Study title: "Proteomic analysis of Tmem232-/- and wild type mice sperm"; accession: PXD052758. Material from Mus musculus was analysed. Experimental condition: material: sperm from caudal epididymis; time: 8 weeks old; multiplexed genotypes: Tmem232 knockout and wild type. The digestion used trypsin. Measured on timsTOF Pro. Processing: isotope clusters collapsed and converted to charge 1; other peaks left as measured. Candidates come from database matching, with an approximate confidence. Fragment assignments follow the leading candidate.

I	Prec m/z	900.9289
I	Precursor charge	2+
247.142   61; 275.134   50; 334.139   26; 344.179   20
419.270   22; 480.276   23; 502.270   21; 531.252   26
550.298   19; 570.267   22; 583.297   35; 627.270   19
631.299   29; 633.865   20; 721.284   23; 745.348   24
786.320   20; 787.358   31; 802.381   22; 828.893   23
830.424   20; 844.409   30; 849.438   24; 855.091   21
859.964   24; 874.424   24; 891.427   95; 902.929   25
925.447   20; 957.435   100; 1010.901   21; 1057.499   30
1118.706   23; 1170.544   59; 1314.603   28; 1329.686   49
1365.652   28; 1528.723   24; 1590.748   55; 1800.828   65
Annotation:
- y4, 550.298
- y7, 957.435
- y9, 1170.544
- b2, 275.134
- b4, 502.270
- b5, 631.299
- b6, 745.348
- b7, 844.409
- y13-NH3 2+, 828.893
- a2, 247.142
- prec, 1800.828
Candidates:
  (+26)-TFVQENVYDEFVER: 0.35